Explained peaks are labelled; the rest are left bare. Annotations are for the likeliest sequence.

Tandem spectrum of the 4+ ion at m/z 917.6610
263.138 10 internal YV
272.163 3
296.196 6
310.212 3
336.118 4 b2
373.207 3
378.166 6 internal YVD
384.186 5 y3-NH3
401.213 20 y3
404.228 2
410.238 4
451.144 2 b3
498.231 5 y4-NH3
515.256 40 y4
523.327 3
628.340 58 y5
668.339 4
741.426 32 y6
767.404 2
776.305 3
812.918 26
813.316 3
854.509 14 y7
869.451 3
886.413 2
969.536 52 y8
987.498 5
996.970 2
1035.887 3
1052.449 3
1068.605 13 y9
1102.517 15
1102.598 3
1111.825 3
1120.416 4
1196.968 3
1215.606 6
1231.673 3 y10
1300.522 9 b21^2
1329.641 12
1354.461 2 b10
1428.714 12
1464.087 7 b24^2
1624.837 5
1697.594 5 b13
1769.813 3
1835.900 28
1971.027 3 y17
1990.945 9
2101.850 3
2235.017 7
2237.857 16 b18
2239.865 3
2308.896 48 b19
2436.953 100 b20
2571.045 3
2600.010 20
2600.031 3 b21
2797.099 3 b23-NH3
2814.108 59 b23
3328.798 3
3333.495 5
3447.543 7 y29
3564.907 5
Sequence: (cam)-YDDSQDHFC(cam)ELDDERSPAAQYVDLLLNPER
How sure: 90%
PTMs: carbamidomethylation on the N-terminus and carbamidomethylation on C9; Formula: C156H231N43O58S; Error: -0.5 ppm; Explained intensity: 69%; Bonds covered: 15 of 29; Protein match: ERO1-like protein beta (Ero1b, Q8R2E9); Species: Mus musculus; Neutral mass: 3666.615 Da

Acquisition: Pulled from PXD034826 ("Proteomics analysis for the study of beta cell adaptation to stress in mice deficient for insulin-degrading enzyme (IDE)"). Material from Mus musculus was analysed. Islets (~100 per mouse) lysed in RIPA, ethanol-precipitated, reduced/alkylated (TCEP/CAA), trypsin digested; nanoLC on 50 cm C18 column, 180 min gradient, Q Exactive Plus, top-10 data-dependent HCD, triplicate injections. Enzyme: trypsin. Where isotope peaks gave a fragment's charge, it was converted to its singly charged m/z.